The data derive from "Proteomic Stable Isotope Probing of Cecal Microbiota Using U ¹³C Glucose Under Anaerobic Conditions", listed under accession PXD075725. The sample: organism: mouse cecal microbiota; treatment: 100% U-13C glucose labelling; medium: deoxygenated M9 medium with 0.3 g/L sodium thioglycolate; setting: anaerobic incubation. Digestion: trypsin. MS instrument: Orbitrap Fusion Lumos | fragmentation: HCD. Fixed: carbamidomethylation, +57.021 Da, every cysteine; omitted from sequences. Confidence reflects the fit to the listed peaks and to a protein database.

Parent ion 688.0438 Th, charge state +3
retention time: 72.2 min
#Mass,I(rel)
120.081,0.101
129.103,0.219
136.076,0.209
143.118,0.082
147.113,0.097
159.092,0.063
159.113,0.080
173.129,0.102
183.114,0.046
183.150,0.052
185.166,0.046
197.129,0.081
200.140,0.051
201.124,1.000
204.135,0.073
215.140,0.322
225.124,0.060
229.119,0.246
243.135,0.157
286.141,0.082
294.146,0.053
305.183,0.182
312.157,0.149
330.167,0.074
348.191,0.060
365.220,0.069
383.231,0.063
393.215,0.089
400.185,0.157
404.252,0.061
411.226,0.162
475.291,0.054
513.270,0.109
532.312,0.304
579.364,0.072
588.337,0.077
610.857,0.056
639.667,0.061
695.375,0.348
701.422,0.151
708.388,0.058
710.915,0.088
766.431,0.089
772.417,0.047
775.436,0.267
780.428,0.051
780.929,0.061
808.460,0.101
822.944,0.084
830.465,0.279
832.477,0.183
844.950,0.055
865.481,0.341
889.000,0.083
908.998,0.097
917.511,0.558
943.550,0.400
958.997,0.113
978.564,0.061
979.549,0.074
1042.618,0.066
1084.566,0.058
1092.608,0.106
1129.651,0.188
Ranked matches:
1. DLGNIESLKNLGLYGAVTGK, secure, 99%
Mods: none
Calculated mass: 2061.1106 Da
Intensity explained: 65%
Bonds covered: 17 of 19
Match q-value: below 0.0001
Order not shown by the fragments: D1-L2, S7-L8
Ion assignments: 129.103 -> y1-H2O, 136.076 -> immonium Y, 147.113 -> y1, 201.124 -> a2, 204.135 -> y2, 215.140 -> int. IE-CO, 225.124 -> int. IE-H2O, 229.119 -> b2, 243.135 -> int. IE, 286.141 -> b3, 305.183 -> y3, 312.157 -> int. IES-H2O, 330.167 -> int. IES, 348.191 -> y7^2+, 400.185 -> b4, 404.252 -> y4, 475.291 -> y5, 513.270 -> b5, 532.312 -> y6, 610.857 -> y12^2+, 695.375 -> y7, 710.915 -> y14^2+, 766.431 -> y15-H2O^2+, 775.436 -> y15^2+, 808.460 -> y8, 865.481 -> y9, 889.000 -> y17^2+, 908.998 -> y18-NH3^2+, 917.511 -> y18^2+, 978.564 -> y10, 1084.566 -> b10, 1092.608 -> y11